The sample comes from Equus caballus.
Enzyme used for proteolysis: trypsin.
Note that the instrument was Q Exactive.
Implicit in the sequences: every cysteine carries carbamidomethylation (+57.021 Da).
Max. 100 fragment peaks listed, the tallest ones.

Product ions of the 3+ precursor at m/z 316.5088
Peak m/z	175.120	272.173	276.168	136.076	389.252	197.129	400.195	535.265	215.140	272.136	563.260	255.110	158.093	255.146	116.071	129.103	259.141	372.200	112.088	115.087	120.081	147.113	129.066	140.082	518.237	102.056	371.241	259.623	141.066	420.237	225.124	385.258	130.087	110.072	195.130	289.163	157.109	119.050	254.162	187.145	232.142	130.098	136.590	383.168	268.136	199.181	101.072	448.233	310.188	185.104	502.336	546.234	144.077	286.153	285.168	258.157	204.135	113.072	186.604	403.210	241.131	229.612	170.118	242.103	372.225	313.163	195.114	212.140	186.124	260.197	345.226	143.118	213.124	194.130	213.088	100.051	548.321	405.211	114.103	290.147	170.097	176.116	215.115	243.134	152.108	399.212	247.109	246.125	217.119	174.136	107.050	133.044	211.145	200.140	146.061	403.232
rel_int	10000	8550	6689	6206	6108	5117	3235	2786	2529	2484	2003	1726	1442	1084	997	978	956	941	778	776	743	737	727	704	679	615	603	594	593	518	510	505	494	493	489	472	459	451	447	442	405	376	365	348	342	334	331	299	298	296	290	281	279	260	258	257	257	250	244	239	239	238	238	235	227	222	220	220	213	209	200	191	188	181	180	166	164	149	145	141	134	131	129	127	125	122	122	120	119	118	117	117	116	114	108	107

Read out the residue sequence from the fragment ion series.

The precursor is at m/z 316.5088, its charge is 3+, and its neutral mass is 946.505 Da.

The y series goes from the C-terminus, and its starting value is water plus a proton (19.018):
y1 175.120: +156.102 = R
y2 272.173: +97.053 = P
y3 385.258: +113.085 = L/I
y4 548.321: +163.063 = Y
What is left from the last y ion to MH+: 399.19 = a gap, left open

b ions read from the N-terminal end; the starting point is a proton (1.007):
b2 272.136: +271.129 = a gap that may be D + R (this step gives no order)
b3 400.195: +128.059 = Q
b4 563.260: +163.065 = Y
Remainder from the last b ion to MH+ minus water: 366.24 = a gap, left open

What the steps support is <271.129>QYLPR; they leave the rest open. Any L could be I.

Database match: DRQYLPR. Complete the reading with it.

The gap of 271.129 is DR, calculated 271.128.
Calculated mass 946.498 Da; observed 946.505 Da.

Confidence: 98%
Explained peaks: 175.120 y1, 272.173 y2, 136.590 y2^2, 385.258 y3, 548.321 y4, 272.136 b2, 400.195 b3, 563.260 b4, 157.109 y1-H2O, 158.093 y1-NH3, 254.162 y2-H2O, 255.146 y2-NH3, 255.110 b2-NH3, 383.168 b3-NH3, 546.234 b4-NH3, 372.200 a3, 535.265 a4, 211.145 int(LP), 285.168 int(RQ), 448.233 int(RQY), 101.072 Imm-Q, 112.088 Imm-R-NH3, 136.076 Imm-Y